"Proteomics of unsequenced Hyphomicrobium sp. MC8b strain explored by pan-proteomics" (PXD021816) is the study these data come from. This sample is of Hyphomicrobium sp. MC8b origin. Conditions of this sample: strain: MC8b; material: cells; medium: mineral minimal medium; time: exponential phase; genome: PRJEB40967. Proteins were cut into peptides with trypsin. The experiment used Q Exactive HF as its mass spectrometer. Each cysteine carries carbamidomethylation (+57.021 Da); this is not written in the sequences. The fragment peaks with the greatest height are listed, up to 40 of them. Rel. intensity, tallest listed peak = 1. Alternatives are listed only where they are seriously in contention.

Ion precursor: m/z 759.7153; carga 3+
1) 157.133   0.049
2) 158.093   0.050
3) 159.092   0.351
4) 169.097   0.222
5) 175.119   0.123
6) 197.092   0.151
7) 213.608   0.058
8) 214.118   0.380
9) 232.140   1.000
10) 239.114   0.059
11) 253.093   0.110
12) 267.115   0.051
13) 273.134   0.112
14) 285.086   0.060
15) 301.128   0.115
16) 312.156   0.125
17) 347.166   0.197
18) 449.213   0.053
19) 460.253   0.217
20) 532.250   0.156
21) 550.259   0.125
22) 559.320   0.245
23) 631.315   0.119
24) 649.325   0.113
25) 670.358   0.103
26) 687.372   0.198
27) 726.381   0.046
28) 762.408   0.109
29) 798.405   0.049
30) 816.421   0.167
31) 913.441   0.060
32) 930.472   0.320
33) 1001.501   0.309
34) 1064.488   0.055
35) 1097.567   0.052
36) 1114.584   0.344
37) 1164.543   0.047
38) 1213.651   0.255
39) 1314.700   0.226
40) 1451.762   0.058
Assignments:
y1 175.119
y2 232.140
y3 347.166
y4 460.253
y5 559.320
y6 687.372
y7 816.421
y8 930.472
y9 1001.501
y10 1114.584
y11 1213.651
y12 1314.700
y13 1451.762
y13++ 726.381
b2 214.118
b9 1064.488
y1-NH3 158.093
y6-NH3 670.358
y7-H2O 798.405
y8-NH3 913.441
y10-NH3 1097.567
b2-NH3 197.092
internal HT 239.114
internal DH 253.093
internal NW-CO 273.134
internal NW 301.128
internal DPV 312.156
internal PVDH 449.213
internal PVDHT 550.259
internal PVDHTV 649.325
immonium W 159.092
Top hit: VNWDPVDHTVLANEQVIDGR (99%)
Modified residues: none; Chemical formula: C99H153N29O33; Calculated mass: 2276.1186 Da; Precursor mass error: +2.4 ppm; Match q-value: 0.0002; Order taken from the database: V1-N2, W3-D7